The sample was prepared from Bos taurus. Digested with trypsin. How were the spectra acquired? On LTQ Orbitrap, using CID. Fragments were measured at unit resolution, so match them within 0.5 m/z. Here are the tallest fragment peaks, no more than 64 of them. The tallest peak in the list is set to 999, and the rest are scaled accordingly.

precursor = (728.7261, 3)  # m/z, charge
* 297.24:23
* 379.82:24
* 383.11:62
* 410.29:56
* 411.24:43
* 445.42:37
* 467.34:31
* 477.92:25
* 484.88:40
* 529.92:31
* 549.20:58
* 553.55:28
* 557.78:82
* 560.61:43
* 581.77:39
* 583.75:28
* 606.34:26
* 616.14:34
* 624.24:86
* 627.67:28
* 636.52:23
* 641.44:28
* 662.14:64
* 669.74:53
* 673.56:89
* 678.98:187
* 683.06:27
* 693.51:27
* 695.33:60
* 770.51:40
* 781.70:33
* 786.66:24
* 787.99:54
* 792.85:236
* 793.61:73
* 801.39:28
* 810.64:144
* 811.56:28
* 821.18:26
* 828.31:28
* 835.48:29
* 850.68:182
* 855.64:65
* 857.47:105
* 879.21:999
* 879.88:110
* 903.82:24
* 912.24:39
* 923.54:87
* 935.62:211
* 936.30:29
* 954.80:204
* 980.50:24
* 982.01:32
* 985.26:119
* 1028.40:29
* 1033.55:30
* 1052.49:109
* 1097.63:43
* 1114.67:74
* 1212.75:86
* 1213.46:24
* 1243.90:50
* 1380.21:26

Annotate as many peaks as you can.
[(297.24, "b3-H2O"), (410.29, "b4-H2O"), (445.42, "y4"), (467.34, "b5-H2O"), (557.78, "y10²⁺"), (560.61, "y5"), (624.24, "y17³⁺"), (673.56, "y6"), (678.98, "y12²⁺"), (786.66, "y7"), (792.85, "y14²⁺"), (810.64, "b8-H2O"), (811.56, "b8-H2O M+1"), (850.68, "y15²⁺"), (857.47, "y8"), (879.21, "y16²⁺"), (923.54, "b9-H2O"), (935.62, "y17²⁺"), (954.80, "y9"), (985.26, "y18²⁺"), (1052.49, "b10-H2O"), (1114.67, "y10"), (1212.75, "b11-H2O"), (1243.90, "y11")]

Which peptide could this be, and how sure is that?
QSVIGDIDIEC[Carbamidomethyl]PALLDLKGK
Certainty: 0.99

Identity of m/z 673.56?
m/z 673.56 is assigned as y6, that is, the last 6 residues (LDLKGK), charge 1+.

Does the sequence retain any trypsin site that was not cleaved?
Yes; the enzyme missed 1, after K18.

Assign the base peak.
The peak at m/z 879.21 is the ion y16²⁺, which here means the last 16 residues (GDIDIECPALLDLKGK), charge 2+.

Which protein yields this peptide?
Acyl-CoA-binding domain-containing protein 7 (ACBD7, Q3SZF0), residues 35 to 54.